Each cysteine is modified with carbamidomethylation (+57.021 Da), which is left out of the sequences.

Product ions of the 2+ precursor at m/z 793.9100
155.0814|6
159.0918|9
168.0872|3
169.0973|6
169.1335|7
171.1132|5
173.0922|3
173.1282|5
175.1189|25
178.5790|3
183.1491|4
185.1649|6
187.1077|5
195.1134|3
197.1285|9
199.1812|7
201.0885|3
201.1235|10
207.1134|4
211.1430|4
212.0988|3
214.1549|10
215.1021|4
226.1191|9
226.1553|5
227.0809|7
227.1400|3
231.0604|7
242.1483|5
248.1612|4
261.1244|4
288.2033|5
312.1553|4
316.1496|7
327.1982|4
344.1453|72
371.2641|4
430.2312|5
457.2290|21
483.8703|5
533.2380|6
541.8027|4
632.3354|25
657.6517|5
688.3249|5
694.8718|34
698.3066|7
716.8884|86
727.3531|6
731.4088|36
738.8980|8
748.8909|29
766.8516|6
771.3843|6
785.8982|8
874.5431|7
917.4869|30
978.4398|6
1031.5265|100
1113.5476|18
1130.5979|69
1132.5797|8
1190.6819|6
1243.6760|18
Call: DDIIVNWVNETLR - 99%
Modifications: none | Mass error: -2.9 ppm | Explained intensity: 50% | Cleavages seen: 9 of 12 | From protein: Plastin-2 (LCP1, P13796) | Taxon: Homo sapiens | Order taken from the database: N9-T11
Fragment matches:
155.0814|6 = unassigned
159.0918|9 = imm. W
168.0872|3 = unassigned
169.0973|6 = unassigned
169.1335|7 = unassigned
171.1132|5 = unassigned
173.0922|3 = unassigned
173.1282|5 = unassigned
175.1189|25 = y(1)
178.5790|3 = unassigned
183.1491|4 = unassigned
185.1649|6 = unassigned
187.1077|5 = unassigned
195.1134|3 = unassigned
197.1285|9 = unassigned
199.1812|7 = unassigned
201.0885|3 = unassigned
201.1235|10 = unassigned
207.1134|4 = unassigned
211.1430|4 = unassigned
212.0988|3 = unassigned
214.1549|10 = unassigned
215.1021|4 = unassigned
226.1191|9 = unassigned
226.1553|5 = unassigned
227.0809|7 = unassigned
227.1400|3 = unassigned
231.0604|7 = b(2)
242.1483|5 = unassigned
248.1612|4 = unassigned
261.1244|4 = unassigned
288.2033|5 = y(2)
312.1553|4 = unassigned
316.1496|7 = a(3)
327.1982|4 = unassigned
344.1453|72 = b(3)
371.2641|4 = unassigned
430.2312|5 = unassigned
457.2290|21 = b(4)
483.8703|5 = unassigned
533.2380|6 = unassigned
541.8027|4 = unassigned
632.3354|25 = y(5)
657.6517|5 = unassigned
688.3249|5 = unassigned
694.8718|34 = unassigned
698.3066|7 = unassigned
716.8884|86 = unassigned
727.3531|6 = unassigned
731.4088|36 = y(6)
738.8980|8 = unassigned
748.8909|29 = unassigned
766.8516|6 = unassigned
771.3843|6 = unassigned
785.8982|8 = unassigned
874.5431|7 = unassigned
917.4869|30 = y(7)
978.4398|6 = unassigned
1031.5265|100 = y(8)
1113.5476|18 = unassigned
1130.5979|69 = y(9)
1132.5797|8 = unassigned
1190.6819|6 = unassigned
1243.6760|18 = y(10)

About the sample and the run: Species sampled: Homo sapiens. Experimental condition: material: monocyte culture supernatant (secretome); method: SDS-PAGE in-gel digest, nanoLC-MS/MS Q Exactive HCD, label-free. Spectra were acquired by HCD fragmentation.